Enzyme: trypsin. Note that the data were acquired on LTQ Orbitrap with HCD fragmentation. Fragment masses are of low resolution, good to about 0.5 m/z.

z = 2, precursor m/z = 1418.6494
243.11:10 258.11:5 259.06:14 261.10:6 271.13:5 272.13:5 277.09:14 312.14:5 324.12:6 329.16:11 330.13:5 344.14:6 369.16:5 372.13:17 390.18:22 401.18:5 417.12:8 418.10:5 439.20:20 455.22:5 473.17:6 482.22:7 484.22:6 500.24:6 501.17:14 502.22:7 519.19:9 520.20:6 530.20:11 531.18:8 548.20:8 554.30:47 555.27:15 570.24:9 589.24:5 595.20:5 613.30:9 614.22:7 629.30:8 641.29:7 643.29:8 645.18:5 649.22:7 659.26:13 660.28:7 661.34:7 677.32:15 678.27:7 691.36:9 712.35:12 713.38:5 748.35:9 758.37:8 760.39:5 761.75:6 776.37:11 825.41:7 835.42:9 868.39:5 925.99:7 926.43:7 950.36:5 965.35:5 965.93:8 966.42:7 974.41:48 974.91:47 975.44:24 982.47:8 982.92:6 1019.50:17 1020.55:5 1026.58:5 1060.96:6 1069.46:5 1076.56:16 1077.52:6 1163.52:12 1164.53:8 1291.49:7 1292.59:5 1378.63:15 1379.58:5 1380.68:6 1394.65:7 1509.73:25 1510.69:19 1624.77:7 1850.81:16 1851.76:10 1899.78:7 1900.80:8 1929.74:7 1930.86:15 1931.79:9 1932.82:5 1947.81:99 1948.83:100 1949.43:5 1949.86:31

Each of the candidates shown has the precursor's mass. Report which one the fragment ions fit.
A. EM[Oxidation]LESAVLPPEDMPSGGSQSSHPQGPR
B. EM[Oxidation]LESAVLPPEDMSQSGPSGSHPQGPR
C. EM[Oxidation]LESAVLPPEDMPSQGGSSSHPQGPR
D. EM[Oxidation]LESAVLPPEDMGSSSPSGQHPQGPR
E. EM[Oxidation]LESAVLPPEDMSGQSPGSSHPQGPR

B
Matched b and y ions stand at 17 for A, 21 for B, 17 for C, 18 for D and 18 for E.

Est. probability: 99%
Fragment assignments:
259.06  b2-H2O
272.13  y2
277.09  b2
312.14  y3-NH3
329.16  y3
372.13  b3-H2O
390.18  b3
439.20  y4-H2O
501.17  b4-H2O
519.19  b4
554.30  y5
555.27  y5 13C
589.24  b5-NH3
649.22  a6
659.26  b6-H2O
677.32  b6
678.27  b6 13C
691.36  y6
748.35  a7
758.37  b7-H2O
760.39  y7-H2O
776.37  b7
835.42  y8
925.99  y18++
974.41  y19++
1019.50  y10
1020.55  y10 13C
1076.56  y11
1077.52  y11 13C
1163.52  y12
1164.53  y12 13C
1378.63  y14
1379.58  y14 13C
1509.73  y15
1510.69  y15 13C
1624.77  y16
1850.81  y18
1851.76  y18 13C
1930.86  y19-NH3
1931.79  y19-NH3 13C
1947.81  y19
1948.83  y19 13C